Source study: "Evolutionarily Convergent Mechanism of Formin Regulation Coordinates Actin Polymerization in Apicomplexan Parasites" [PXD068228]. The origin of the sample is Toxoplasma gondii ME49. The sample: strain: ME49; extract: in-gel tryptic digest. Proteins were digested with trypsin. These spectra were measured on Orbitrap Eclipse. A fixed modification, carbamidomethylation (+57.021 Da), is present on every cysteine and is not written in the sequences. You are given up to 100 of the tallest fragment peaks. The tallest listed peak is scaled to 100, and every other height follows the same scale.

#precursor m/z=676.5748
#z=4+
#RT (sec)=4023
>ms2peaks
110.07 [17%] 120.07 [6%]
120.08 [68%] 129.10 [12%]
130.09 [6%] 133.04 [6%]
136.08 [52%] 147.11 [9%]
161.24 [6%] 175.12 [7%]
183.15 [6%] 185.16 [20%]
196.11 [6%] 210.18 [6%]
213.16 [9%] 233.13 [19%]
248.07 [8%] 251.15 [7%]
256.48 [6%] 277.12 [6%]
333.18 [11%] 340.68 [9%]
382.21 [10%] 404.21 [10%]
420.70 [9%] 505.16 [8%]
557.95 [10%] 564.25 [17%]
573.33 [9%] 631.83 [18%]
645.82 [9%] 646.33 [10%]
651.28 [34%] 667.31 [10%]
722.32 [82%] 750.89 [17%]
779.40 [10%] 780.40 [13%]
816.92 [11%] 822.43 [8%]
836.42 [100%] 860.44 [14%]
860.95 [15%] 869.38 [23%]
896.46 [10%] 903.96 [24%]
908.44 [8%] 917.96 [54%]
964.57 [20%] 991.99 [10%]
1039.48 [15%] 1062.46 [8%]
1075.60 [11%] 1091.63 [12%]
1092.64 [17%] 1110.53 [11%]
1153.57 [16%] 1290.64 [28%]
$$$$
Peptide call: HRGEVTCLSLHPLGNYFASCAADK (firm, 99%)
Modifications: only the fixed ones; Chemical formula: C116H179N35O36S2; Intensity explained: 64%; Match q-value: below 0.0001; From protein: Pre-mRNA-processing factor 19 (TGME49_320210, A0A125YIX7); Protein positions: 298-321; Protein's organism: Toxoplasma gondii; Stretches of unproven order: H1-T6, L8-L10, P12-L13, A22-D23
Fragment ions: imm. H (110.07) | imm. F (120.08) | y1-18 (129.10) | y1-17 (130.09) | imm. C(cam) (133.04) | imm. Y (136.08) | y1 (147.11) | SC internal (248.07) | LH internal (251.15) | y3 (333.18) | b6^2 (340.68) | y4 (404.21) | b7^2 (420.70) | b15^3 (557.95) | y5 (564.25) | b11^2 (645.82) | b11^2+i (646.33) | y6 (651.28) | y7 (722.32) | b13^2 (750.89) | b14^2 (779.40) | b15^2 (836.42) | y8 (869.38) | b16^2 (917.96) | b10 (1153.57) | b11 (1290.64)